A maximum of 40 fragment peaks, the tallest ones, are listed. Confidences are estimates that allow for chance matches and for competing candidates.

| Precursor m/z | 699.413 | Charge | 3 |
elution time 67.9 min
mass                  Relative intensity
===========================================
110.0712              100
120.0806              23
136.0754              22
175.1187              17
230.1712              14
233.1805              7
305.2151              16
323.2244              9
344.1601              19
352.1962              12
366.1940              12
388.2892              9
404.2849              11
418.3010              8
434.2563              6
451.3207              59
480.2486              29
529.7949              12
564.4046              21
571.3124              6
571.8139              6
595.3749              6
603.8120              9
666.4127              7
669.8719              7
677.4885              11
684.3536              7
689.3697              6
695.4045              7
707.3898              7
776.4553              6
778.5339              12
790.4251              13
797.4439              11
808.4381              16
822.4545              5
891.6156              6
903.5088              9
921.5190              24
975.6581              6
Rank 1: [TMTpro]-EATTTLHM[Oxidation]LTLLK[TMTpro] [very strong]
Formula: C81[13C]14H164N18[15N]4O27S
Calculated mass: 2095.2208 Da
Matched intensity: 55%
Bonds covered: 10 of 12
From protein: RRP12-like protein (RRP12, Q5JTH9)
Residues: 300-312
Organism: Homo sapiens
Peaks accounted for:
immonium H	110.07
y1	451.32
b6	921.52
y2	564.40
intact tag	305.22
b5	808.44
b5-H2O	790.43
y4	778.53
internal-TLH	352.20
b7^2	529.79
y3	677.49
b6-H2O	903.51
b4	707.39
y5	891.62
b1	434.26

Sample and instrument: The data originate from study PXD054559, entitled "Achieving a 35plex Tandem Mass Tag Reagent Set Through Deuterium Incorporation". Biological source: Homo sapiens. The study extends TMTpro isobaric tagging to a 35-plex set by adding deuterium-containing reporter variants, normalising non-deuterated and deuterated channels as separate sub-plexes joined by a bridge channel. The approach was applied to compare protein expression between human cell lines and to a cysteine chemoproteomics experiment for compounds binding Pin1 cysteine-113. Recorded for this sample: material: cells. The proteins had been digested by trypsin. Precursors were fragmented using HCD.